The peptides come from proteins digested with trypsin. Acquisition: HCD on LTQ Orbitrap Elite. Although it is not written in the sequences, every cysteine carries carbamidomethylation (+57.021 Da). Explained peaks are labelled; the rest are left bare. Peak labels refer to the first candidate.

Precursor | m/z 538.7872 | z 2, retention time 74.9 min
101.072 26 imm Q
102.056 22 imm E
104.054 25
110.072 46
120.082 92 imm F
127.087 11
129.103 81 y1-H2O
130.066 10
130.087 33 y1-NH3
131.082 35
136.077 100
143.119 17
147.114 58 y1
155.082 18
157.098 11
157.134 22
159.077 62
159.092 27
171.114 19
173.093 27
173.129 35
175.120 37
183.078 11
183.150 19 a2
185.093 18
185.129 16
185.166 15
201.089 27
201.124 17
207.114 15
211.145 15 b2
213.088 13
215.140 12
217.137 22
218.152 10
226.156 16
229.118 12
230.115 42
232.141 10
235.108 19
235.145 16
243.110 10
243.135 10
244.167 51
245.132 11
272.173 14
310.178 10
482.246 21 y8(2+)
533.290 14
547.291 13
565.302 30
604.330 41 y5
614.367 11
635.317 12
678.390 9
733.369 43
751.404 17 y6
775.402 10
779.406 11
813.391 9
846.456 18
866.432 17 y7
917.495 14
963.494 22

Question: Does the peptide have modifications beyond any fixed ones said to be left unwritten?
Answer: Negative.

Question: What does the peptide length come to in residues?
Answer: Residue count: 9.

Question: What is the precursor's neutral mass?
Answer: Subtract 1.00728 from the m/z and multiply the result by 2: 1075.560 Da.

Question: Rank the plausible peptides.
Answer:
  IPDFQLSEK 0.99

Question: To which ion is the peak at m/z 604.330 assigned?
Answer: m/z 604.330: y5, the last 5 residues (QLSEK), charge 1+.

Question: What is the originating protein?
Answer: Proteasome regulatory particle lid subunit (RPN7, A0A1D8PTV0), residues 10 to 18.

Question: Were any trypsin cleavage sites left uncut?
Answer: Count: 0.